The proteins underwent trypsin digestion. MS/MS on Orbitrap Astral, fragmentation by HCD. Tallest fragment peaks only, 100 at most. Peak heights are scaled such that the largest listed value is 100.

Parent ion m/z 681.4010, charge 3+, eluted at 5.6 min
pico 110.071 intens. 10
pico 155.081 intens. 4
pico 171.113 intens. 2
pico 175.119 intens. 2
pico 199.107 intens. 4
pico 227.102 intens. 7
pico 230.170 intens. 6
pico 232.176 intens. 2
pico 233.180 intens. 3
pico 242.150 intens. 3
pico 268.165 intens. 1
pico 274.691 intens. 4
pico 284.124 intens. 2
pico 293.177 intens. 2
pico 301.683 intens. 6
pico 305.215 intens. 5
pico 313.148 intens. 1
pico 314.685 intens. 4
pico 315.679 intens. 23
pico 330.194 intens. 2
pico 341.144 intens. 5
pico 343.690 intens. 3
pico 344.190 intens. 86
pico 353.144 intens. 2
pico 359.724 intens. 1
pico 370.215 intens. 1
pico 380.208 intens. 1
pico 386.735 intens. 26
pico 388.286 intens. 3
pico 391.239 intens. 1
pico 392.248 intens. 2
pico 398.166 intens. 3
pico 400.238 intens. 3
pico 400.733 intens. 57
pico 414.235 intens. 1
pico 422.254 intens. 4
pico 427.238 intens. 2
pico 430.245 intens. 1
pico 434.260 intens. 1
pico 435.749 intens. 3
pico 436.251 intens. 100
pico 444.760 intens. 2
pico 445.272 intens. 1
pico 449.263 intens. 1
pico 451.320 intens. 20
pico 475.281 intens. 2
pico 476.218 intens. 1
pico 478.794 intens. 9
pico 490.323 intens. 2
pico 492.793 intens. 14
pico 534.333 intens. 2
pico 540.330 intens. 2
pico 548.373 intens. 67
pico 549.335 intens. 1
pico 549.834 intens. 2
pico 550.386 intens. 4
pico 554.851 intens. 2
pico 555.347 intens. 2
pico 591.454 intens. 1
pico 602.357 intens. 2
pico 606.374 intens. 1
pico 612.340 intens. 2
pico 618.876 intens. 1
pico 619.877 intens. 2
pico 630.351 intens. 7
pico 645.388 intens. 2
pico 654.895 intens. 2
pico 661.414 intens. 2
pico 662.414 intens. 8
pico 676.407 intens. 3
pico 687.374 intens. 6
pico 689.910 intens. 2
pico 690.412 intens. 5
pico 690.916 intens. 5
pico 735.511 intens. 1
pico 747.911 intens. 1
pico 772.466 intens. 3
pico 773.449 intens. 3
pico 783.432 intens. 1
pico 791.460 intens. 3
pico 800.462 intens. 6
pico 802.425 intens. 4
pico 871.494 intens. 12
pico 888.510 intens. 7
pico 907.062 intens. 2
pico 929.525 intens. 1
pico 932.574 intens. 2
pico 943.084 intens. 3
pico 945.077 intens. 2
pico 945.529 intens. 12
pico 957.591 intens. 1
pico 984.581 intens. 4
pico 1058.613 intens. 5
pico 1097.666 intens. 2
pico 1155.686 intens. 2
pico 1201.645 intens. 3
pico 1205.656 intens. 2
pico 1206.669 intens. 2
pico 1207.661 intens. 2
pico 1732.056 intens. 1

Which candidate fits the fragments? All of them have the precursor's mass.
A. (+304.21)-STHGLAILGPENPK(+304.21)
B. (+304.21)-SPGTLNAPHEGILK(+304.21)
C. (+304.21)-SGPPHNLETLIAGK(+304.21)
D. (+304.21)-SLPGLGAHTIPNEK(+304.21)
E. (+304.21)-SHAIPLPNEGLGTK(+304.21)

A: (+304.21)-STHGLAILGPENPK(+304.21).

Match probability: 99%
Peak assignments:
- 451.320: y(1)
- 548.373: y(2)
- 274.691: y(2)^2
- 662.414: y(3)
- 791.460: y(4)
- 888.510: y(5)
- 444.760: y(5)^2
- 945.529: y(6)
- 1058.613: y(7)
- 392.248: b(1)
- 630.351: b(3)
- 315.679: b(3)^2
- 687.374: b(4)
- 344.190: b(4)^2
- 800.462: b(5)
- 400.733: b(5)^2
- 871.494: b(6)
- 436.251: b(6)^2
- 984.581: b(7)
- 492.793: b(7)^2
- 1097.666: b(8)
- 549.335: b(8)^2
- 747.911: b(12)^2
- 645.388: y(3)-NH3
- 773.449: y(4)-H2O
- 435.749: y(5)-H2O^2
- 475.281: b(2)-H2O
- 612.340: b(3)-H2O
- 540.330: b(8)-H2O^2
- 602.357: a(3)
- 772.466: a(5)
- 155.081: int. GP
- 171.113: int. GL
- 199.107: int. PE-CO
- 227.102: int. PE
- 242.150: int. GLA
- 268.165: int. LGP
- 284.124: int. GPE
- 341.144: int. PEN
- 398.166: int. GPEN
- 110.071: Imm-H
- 305.215: whole tag